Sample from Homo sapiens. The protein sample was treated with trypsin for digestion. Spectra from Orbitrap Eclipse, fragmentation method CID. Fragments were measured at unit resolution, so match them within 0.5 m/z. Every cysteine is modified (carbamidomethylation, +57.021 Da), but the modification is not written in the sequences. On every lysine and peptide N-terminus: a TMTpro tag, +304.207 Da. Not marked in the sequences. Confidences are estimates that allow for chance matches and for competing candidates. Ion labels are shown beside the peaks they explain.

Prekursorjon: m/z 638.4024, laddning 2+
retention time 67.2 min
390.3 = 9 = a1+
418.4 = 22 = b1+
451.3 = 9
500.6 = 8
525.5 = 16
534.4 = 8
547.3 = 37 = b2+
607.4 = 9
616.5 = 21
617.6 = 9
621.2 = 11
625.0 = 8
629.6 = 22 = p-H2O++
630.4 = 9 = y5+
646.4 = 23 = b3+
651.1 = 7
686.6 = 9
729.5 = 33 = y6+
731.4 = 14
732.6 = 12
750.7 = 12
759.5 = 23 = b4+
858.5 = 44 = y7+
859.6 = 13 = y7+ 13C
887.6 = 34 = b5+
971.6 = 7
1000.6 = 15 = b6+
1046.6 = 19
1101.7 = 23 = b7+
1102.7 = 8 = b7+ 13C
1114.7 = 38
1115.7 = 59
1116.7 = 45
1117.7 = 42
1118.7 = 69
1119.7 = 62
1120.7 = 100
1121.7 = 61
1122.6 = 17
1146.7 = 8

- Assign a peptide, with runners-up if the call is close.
  * LEVLQLTR	99%

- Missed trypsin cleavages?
  The peptide contains none.